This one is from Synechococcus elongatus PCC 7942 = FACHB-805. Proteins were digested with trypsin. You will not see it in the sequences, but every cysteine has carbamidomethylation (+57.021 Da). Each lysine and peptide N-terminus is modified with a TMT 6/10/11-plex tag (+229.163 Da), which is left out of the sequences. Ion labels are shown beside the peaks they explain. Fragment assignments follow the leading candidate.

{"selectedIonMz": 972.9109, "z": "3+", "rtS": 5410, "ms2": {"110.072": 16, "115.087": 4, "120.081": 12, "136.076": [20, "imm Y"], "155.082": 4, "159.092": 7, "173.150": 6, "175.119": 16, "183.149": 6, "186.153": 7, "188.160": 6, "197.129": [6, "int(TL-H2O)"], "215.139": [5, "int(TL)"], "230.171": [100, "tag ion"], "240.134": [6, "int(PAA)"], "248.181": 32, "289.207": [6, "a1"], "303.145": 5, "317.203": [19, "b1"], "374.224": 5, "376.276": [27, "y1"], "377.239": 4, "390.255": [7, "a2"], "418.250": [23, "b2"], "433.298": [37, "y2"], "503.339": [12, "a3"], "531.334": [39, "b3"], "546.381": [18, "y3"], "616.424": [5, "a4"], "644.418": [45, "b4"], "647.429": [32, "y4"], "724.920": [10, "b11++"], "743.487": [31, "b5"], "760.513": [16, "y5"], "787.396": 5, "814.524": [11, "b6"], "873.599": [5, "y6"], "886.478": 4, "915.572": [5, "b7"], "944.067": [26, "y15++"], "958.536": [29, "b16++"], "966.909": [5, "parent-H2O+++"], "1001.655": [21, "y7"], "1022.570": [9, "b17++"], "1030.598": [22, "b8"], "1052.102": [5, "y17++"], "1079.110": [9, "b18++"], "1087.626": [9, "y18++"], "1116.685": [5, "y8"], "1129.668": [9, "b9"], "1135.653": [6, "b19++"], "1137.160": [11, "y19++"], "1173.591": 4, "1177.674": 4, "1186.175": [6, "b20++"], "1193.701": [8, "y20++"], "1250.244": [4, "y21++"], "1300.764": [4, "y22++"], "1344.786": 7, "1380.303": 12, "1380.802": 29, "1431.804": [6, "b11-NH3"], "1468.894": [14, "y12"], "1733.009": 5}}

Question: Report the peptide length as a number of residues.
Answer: The peptide has 23 residues.

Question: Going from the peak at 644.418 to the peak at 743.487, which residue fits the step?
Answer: That is a gap of 99.069, so it matches valine (V) (residue mass 99.068).

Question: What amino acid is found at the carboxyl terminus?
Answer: K = lysine.

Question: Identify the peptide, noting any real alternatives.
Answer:
  STLLVATDVYRPAAIDQLITLGK, 99%

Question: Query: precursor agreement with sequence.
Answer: Calculated m/z: 972.9107; error: +0.3 ppm.

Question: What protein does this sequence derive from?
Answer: Signal recognition particle protein (ffh, Q55311), residues 130 to 152 (shared; other genes: 1).